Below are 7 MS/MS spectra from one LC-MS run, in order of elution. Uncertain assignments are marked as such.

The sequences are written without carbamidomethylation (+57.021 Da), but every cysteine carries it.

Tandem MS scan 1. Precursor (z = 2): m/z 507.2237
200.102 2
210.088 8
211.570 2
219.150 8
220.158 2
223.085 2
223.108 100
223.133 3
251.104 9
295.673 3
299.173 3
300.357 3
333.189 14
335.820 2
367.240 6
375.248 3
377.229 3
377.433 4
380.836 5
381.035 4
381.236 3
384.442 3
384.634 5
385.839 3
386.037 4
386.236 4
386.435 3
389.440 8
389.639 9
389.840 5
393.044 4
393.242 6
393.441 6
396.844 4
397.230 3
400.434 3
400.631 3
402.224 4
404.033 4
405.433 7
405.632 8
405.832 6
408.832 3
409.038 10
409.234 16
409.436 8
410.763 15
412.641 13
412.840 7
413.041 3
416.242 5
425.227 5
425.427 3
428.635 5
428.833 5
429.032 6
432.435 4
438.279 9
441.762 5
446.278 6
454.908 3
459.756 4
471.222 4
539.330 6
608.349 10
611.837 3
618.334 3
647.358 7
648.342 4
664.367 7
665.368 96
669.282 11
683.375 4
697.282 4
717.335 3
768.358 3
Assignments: 367.240 y3+, 438.279 y4+, 539.330 y5+, 251.104 b2+, 608.349 y6-H3PO4+, 665.368 y7-H3PO4+, 333.189 y7-H3PO4++, 223.108 a2+
ID: SYGS(ph)TASVR(+6)
Match probability: 0.98
Close rivals: none found

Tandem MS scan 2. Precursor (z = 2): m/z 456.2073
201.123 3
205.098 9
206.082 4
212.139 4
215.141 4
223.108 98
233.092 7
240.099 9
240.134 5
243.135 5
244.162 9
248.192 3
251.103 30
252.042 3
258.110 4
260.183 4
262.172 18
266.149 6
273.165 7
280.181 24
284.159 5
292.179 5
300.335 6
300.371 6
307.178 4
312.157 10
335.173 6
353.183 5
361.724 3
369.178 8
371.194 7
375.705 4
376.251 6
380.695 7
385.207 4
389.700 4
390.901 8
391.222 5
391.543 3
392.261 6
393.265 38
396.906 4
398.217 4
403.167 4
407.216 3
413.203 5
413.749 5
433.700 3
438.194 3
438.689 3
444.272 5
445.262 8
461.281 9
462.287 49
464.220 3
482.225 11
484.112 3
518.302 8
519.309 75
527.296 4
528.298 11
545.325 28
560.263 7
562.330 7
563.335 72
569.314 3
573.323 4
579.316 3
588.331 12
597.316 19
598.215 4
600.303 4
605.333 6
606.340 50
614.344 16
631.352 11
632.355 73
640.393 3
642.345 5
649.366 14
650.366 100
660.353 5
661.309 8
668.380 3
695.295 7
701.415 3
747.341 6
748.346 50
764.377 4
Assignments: 280.181 y2+, 393.265 y3+, 560.263 y4+, 661.309 y5+, 748.346 y6+, 251.103 b2+, 262.172 y2-H2O+, 462.287 y4-H3PO4+, 563.335 y5-H3PO4+, 650.366 y6-H3PO4+, 233.092 b2-H2O+, 223.108 a2+, 407.216 prec-H3PO4++, 215.141 LE-CO internal, 243.135 LE internal
ID: YSTS(ph)LEK(+4)
Match probability: 0.99
Close rivals: none found

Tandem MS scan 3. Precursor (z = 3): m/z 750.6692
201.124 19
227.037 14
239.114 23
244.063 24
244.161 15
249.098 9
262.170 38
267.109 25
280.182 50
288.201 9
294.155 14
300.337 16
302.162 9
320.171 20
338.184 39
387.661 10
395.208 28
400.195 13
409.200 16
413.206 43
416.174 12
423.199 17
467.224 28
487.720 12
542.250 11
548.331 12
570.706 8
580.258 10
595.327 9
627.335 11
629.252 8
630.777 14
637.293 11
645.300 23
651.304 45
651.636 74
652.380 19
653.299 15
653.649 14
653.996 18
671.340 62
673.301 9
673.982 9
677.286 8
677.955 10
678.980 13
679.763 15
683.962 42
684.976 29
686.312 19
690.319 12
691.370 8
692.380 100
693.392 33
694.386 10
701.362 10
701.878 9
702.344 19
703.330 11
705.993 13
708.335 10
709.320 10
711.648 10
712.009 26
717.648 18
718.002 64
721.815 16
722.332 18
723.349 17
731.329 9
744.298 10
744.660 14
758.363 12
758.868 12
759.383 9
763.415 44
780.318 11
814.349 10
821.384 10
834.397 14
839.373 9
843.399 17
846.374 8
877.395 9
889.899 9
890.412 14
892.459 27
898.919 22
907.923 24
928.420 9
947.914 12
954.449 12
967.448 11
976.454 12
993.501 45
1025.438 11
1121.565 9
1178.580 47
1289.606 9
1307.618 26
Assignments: 280.182 y2+, 395.208 y3+, 595.327 y5+, 692.380 y6+, 763.415 y7+, 892.459 y8+, 993.501 y9+, 1121.565 y10+, 1178.580 y11+, 1307.618 y12+, 758.363 y14++, 1025.438 y18++, 683.962 y18+++, 717.648 y19+++, 201.124 b2+, 338.184 b3+, 467.224 b4+, 629.252 b11++, 679.763 b12++, 744.298 b13++, 262.170 y2-H2O+, 1289.606 y12-H2O+, 843.399 y16-H3PO4++, 907.923 y17-H3PO4++, 947.914 y17-H2O++, 976.454 y18-H3PO4++, 320.171 b3-H2O+, 637.293 b6-H3PO4+, 708.335 b7-H3PO4+, 423.199 b8-H3PO4++, 487.720 b9-H3PO4++, 580.258 b11-H3PO4++, 630.777 b12-H3PO4++, 718.002 prec-H3PO4+++, 744.660 prec-H2O+++, 239.114 TH internal, 249.098 HE-H2O internal, 267.109 HE internal, 413.206 PSID internal, 542.250 PSIDE internal, 758.868 y14++ isotope
ID: VTHETS(ph)AHEGQTEAPSIDEK(+4)
Match probability: 0.55
Close rivals: VTHET(ph)SAHEGQTEAPSIDEK(+4) 0.40
The doubt is over which residue is modified.

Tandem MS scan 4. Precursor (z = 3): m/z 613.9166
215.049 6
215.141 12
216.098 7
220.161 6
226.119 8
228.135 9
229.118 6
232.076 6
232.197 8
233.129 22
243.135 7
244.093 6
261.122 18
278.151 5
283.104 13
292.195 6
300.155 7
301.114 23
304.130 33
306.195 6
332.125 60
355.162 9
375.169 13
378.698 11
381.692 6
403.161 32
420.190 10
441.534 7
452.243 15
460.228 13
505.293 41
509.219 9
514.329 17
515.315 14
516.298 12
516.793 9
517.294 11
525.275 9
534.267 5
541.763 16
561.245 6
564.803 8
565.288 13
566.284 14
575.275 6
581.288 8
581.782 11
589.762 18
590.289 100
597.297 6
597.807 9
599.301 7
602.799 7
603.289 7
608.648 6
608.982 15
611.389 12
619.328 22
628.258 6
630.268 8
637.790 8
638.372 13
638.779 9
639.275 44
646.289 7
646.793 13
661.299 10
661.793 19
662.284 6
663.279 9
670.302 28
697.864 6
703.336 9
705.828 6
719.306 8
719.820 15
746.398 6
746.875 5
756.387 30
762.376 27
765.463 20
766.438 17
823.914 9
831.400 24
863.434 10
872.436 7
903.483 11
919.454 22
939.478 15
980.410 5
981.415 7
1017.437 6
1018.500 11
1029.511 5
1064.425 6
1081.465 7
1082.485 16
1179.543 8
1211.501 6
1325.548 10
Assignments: 619.328 y5+, 756.387 y6+, 378.698 y6++, 919.454 y7+, 460.228 y7++, 541.763 y8++, 590.289 y9++, 670.302 y10++, 705.828 y11++, 581.288 y9-H2O++, 581.782 y9-NH3++, 661.299 y10-H2O++, 661.793 y10-NH3++
ID: QGY(ph)ACPYYHNSKDR selected as M+1
Match probability: 0.98
Close rivals: none found

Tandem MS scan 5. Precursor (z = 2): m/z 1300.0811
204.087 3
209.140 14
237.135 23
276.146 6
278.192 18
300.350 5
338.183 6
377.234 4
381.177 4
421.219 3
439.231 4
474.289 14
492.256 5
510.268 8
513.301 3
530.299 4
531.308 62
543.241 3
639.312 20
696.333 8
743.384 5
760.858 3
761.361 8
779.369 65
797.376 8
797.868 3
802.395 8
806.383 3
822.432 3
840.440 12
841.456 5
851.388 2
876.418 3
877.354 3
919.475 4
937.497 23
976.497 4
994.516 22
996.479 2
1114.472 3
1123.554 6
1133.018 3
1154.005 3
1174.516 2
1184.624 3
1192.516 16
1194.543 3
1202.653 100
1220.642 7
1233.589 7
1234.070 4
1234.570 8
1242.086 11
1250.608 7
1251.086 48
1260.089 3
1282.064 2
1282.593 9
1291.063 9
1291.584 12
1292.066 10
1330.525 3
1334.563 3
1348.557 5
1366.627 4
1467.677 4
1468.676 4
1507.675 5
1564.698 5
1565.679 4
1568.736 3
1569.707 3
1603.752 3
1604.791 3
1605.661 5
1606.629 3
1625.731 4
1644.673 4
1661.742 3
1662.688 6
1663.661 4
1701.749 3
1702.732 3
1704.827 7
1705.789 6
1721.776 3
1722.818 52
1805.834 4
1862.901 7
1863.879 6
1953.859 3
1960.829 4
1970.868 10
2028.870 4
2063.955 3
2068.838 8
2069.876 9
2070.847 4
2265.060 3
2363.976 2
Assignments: 377.234 y3+, 474.289 y4+, 531.308 y5+, 743.384 y7+, 840.440 y8+, 937.497 y9+, 994.516 y10+, 1123.554 y11+, 1366.627 y13+, 1467.677 y14+, 1568.736 y15+, 1625.731 y16+, 1722.818 y17+, 1960.829 y19+, 237.135 b2+, 338.183 b3+, 439.231 b4+, 510.268 b5+, 639.312 b6+, 696.333 b7+, 877.354 b8+, 1348.557 b13+, 1605.661 b15+, 1662.688 b16+, 1953.859 b19+, 2068.838 b20+, 513.301 y5-H2O+, 822.432 y8-H2O+, 919.475 y9-H2O+, 976.497 y10-H2O+, 1233.589 y12-H2O+, 1234.570 y12-NH3+, 1704.827 y17-H2O+, 1705.789 y17-NH3+, 1805.834 y18-H3PO4+, 1862.901 y19-H3PO4+, 996.479 y20-H3PO4++, 2265.060 y23-H3PO4+, 1133.018 y23-H3PO4++, 421.219 b4-H2O+, 492.256 b5-H2O+, 779.369 b8-H3PO4+, 876.418 b9-H3PO4+, 1114.472 b11-H2O+, 1330.525 b13-H2O+, 1507.675 b15-H3PO4+, 1564.698 b16-H3PO4+, 1644.673 b16-H2O+, 1661.742 b17-H3PO4+, 1970.868 b20-H3PO4+, 209.140 a2+, 1251.086 prec-H3PO4++, 1291.063 prec-H2O++, 1291.584 prec-NH3++, 381.177 EGPP internal, 1468.676 y14+ isotope
ID: HVTTAEGT(ph)PGTTDQEGPPPDGPPEK(+4)
Match probability: 0.99
Close rivals: none found

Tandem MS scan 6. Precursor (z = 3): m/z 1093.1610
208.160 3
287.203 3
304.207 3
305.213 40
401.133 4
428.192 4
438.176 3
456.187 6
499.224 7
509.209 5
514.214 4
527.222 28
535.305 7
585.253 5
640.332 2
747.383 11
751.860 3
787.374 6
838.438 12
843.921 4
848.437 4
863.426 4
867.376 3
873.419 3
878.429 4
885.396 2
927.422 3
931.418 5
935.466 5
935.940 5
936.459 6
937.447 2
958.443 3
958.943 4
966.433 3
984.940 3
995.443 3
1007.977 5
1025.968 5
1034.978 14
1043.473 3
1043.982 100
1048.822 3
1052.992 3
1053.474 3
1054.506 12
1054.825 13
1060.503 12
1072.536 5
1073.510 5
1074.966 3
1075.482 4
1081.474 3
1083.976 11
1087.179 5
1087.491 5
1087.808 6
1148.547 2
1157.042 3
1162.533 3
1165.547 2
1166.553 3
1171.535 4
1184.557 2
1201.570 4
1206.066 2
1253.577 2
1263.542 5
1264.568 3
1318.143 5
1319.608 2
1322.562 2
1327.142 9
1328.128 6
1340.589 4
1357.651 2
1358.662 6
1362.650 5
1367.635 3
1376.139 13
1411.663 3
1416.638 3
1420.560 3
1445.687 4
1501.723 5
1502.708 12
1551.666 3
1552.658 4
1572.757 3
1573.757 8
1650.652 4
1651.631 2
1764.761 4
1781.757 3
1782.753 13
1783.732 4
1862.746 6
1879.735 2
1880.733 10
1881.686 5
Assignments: 640.332 y6+, 838.438 y8+, 1263.542 y12+, 1764.761 y16+, 931.418 y17++, 1206.066 y22++, 1376.139 y25++, 1411.663 y26++, 456.187 b5+, 527.222 b6+, 867.376 b9+, 966.433 b10+, 1053.474 b11+, 1166.553 b12+, 1253.577 b13+, 1416.638 b14+, 958.443 b18++, 1007.977 b19++, 535.305 y5-H2O+, 1165.547 y12-H3PO4+, 1327.142 y25-H3PO4++, 1367.635 y25-NH3++, 1362.650 y26-H3PO4++, 438.176 b5-H2O+, 509.209 b6-H2O+, 1148.547 b12-H2O+, 1171.535 b23-H3PO4++, 428.192 a5+, 1060.503 prec-H3PO4+++, 1087.179 prec-H2O+++, 1087.491 prec-NH3+++, 958.943 b18++ isotope
ID: SGSSHAPQDVSLSYPQHHVGNSS(ph)PTSTSPSR(+6)
Match probability: 0.75
Close rivals: SGSSHAPQDVSLSYPQHHVGNS(ph)SPTSTSPSR(+6) 0.10
The doubt is over which residue is modified.

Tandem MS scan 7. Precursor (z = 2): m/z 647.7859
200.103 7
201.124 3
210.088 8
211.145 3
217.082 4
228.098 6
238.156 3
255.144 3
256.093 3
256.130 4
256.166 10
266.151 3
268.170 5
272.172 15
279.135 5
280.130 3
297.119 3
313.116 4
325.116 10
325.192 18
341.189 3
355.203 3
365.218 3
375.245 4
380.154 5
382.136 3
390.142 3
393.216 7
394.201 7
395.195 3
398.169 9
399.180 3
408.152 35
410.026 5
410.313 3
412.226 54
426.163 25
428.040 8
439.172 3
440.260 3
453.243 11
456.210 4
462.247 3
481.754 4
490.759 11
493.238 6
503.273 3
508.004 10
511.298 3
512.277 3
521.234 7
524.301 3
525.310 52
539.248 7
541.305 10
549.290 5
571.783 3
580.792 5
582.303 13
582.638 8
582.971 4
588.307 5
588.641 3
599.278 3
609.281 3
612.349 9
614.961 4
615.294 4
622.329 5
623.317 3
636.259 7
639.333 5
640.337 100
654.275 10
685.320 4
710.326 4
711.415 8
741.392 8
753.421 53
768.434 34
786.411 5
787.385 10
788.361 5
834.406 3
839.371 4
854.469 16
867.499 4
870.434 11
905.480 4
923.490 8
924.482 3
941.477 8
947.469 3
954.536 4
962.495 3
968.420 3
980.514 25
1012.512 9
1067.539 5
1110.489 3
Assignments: 268.170 y2+, 325.192 y3+, 412.226 y4+, 525.310 y5+, 640.337 y6+, 753.421 y7+, 854.469 y8+, 217.082 b2+, 395.195 y4-NH3+, 622.329 y6-H2O+, 923.490 y9-H3PO4+, 462.247 y9-H3PO4++, 980.514 y10-H3PO4+, 490.759 y10-H3PO4++, 1067.539 y11-H3PO4+, 256.093 b3-H2O+, 201.124 LS internal, 382.136 S(ph)TL internal
ID: ESGS(ph)TLDLSGSR(+6)
Match probability: 0.99
Close rivals: none found

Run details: Sample origin: Homo sapiens. Sample details: strain: Jurkat (CD22BBz CAR clone) co-incubated with NALM6; material: cells; time: 15 min co-incubation; extract: phosphopeptides (TiO2 and Fe-NTA enrichment); fraction: high pH fraction 6. The proteins had been digested by trypsin. Note that the data were acquired on Q Exactive HF-X with HCD fragmentation.